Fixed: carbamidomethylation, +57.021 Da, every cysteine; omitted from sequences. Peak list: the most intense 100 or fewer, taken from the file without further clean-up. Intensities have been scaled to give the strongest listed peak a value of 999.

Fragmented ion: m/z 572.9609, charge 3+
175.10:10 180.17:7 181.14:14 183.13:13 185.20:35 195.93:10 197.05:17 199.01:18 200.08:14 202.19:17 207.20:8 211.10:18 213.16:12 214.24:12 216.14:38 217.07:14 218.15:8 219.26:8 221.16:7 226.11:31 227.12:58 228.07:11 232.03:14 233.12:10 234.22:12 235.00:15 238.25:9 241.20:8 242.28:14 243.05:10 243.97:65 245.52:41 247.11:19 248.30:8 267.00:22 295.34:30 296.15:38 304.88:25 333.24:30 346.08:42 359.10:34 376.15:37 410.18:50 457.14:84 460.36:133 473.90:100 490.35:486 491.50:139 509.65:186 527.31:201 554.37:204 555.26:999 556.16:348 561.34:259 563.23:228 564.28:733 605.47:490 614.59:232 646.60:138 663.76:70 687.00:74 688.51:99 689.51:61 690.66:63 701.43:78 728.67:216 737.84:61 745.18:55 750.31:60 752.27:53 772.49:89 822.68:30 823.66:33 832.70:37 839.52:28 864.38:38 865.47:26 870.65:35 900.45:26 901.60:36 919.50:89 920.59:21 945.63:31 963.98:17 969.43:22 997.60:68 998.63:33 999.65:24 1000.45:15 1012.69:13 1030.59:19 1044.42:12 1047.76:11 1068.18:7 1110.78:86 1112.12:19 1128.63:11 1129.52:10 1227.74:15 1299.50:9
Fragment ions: 490.35 y4 | 295.34 y5^2 | 243.97 b2 | 359.10 b3 | 701.43 b6 | 864.38 b7 | 564.28 b9^2 | 614.59 b10^2 | 728.67 y12-H2O^2 | 226.11 b2-H2O | 605.47 b10-H2O^2 | 216.14 a2 | 491.50 y4 isotope | 865.47 b7 isotope
Sequence: GWDENVYYTVPLVR[Label:13C(6)] - 0.85; else other - 0.15
Modifications: a heavy SILAC label on R14; Molecular formula: C74[13C]6H115N19O23; Mass error: -0.3 ppm; Share of listed intensity explained: 34%; Bond coverage: 6 of 13; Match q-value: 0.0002; Organism: Homo sapiens; Measured neutral mass: 1715.861 Da

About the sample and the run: The sample analysed here came from Homo sapiens. Recorded for this sample: strain: Flp-In T-REx 293; material: cells; time: 3 h induction. Protease used: trypsin. For these measurements the instrument was LTQ Orbitrap Elite. MS2 resolution: low (0.5 m/z tolerance).